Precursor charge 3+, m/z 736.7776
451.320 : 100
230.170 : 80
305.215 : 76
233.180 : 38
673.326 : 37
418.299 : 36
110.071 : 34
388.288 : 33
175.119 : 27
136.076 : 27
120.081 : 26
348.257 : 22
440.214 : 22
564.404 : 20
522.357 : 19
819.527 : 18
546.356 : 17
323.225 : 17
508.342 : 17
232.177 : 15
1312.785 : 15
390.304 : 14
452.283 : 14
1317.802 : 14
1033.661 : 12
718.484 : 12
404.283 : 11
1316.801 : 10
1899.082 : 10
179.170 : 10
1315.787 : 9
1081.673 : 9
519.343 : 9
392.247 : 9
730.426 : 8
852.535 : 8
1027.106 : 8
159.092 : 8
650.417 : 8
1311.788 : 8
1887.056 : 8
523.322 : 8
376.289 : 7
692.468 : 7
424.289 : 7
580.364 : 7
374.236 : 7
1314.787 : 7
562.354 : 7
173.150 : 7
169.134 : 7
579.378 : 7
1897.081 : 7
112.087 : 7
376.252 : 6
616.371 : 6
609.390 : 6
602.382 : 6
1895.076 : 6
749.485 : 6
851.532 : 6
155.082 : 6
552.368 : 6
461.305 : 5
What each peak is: y1 451.32; tag ion 305.22; Imm-F 120.08; y2 522.36; b6-H2O 1312.79; b1 452.28; b7++ 730.43; y3 650.42; b2 523.32; a1 424.29; b5++ 616.37; y4 749.49
Suggested sequence: [+304.2071]-FAFK[+304.2071]EVEVQAK[+304.2071] (very high)
Theoretical neutral mass: 2207.3136 Da
Matched intensity: 28%
Neutral mass: 2207.311 Da

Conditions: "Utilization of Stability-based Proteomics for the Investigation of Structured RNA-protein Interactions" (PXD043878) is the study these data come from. Material from Homo sapiens was analysed. Conditions of this sample: strain: LNCaP; material: nuclear lysate. The proteins underwent trypsin digestion. Setup: Orbitrap Exploris 480, HCD.